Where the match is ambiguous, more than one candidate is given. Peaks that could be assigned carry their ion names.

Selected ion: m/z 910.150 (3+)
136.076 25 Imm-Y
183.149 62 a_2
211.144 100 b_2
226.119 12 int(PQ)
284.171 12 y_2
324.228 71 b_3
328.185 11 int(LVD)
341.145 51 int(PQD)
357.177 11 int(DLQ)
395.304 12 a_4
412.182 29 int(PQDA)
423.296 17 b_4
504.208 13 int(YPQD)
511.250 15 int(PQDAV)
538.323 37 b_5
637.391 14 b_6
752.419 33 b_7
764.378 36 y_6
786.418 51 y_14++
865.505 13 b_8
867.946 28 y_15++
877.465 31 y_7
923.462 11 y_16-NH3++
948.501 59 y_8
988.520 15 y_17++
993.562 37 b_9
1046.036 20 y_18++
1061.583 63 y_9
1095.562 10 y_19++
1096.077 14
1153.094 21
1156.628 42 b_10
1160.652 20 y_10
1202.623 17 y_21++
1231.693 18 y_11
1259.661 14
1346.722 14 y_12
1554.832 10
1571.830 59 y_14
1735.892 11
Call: PLLVDVDLQYPQDAVLALTQNHHK via the M+1 peak (prob. 90%)
Bond coverage: 17 of 23
Taxon: Homo sapiens
Measured neutral mass: 2727.428 Da (M+1 peak)
Residues the ladder does not order: P1-L2, P11-Q12, T19-H22, H23-K24

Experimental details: This sample is of Homo sapiens origin. The protease used was trypsin. MS/MS fragmentation: HCD.